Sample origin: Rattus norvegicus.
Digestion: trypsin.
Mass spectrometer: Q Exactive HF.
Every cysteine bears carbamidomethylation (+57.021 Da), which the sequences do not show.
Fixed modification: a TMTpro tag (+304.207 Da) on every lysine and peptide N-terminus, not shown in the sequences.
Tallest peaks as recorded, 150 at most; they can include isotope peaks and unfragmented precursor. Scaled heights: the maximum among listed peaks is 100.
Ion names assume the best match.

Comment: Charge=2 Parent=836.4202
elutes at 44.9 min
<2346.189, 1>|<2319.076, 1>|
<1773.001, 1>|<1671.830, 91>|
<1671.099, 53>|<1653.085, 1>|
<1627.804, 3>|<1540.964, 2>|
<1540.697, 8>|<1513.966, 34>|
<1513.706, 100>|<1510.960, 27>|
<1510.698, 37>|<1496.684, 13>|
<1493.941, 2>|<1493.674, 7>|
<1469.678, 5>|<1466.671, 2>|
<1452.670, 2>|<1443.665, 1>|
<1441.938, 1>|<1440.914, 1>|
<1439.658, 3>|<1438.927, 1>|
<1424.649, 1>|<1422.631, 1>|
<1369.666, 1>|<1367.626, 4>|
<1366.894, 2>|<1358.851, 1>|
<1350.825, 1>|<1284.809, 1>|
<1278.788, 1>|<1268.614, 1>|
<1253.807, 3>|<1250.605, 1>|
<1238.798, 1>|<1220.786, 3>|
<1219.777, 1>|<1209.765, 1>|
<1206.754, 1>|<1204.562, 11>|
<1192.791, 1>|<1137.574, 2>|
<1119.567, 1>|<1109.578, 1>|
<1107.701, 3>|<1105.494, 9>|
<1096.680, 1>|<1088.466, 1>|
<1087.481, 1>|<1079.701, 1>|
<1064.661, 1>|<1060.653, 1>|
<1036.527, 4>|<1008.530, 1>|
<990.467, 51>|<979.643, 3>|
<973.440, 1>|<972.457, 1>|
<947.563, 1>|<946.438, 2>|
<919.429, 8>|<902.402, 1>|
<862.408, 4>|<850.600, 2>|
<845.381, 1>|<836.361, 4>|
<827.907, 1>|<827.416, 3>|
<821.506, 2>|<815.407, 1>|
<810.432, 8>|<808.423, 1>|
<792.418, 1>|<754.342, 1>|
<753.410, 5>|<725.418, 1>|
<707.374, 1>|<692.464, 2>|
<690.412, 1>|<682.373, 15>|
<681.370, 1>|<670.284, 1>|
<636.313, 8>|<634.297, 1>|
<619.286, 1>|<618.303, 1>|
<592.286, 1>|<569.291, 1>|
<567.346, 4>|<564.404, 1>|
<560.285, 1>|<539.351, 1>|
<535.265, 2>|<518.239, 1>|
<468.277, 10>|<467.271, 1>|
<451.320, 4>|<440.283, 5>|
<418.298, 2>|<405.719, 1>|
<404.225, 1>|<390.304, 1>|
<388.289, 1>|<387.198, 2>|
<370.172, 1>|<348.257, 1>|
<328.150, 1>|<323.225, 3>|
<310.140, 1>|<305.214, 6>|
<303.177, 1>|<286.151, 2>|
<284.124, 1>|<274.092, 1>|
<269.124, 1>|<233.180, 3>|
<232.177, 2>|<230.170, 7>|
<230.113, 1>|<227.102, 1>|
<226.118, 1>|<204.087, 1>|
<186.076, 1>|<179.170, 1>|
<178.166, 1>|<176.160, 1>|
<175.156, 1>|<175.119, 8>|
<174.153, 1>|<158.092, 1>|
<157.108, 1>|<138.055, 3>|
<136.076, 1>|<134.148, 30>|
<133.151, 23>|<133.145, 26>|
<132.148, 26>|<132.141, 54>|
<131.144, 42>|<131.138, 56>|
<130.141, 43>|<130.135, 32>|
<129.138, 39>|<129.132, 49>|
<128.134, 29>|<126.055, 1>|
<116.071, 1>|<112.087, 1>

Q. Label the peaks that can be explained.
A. y1 +R 175.119, y2 +Q 303.177, y3 +T 404.225, y4 +M 535.265, y5 +T 636.313, y7 +PE 862.408, y8 +G 919.429, y9 +A 990.467, y10 +D 1105.494, y11 +V 1204.562, b1 +Y 468.277, b2 +V 567.346, b3 +D 682.373, b4 +A 753.410, b5 +G 810.432, b7 +PE 1036.527, b8 +T 1137.574, b9 +M 1268.614, b10 +T 1369.666, y1-H2O 157.108, y1-NH3 158.092, y2-NH3 286.151, y3-NH3 387.198, y4-NH3 518.239, y5-H2O 618.303, y5-NH3 619.286, y7-NH3 845.381, y8-NH3 902.402, y9-H2O 972.457, y9-NH3 973.440, y10-H2O 1087.481, y10-NH3 1088.466, b5-H2O 792.418, b8-H2O 1119.567, b9-H2O 1250.605, a1 440.283, a2 539.351, a4 725.418, a7 1008.530, a8 1109.578, p-H2O++ 827.416, p-NH3++ 827.907, p 1671.830, int. AGP 226.118, int. GPE 284.124, int. PET-H2O 310.140, int. PET 328.150, immonium R-NH3 112.087, immonium Y 136.076, whole tag 305.214, tag reporter 128.134, tag reporter 129.132, tag reporter 129.138, tag reporter 130.135, tag reporter 130.141, tag reporter 131.138, tag reporter 131.144, tag reporter 132.141, tag reporter 132.148, tag reporter 133.145, tag reporter 133.151, tag reporter 134.148

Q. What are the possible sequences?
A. YVDAGPETMTQR
Est. probability: 0.99

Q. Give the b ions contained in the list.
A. b1, b2, b3, b4, b5, b7, b8, b9 and b10.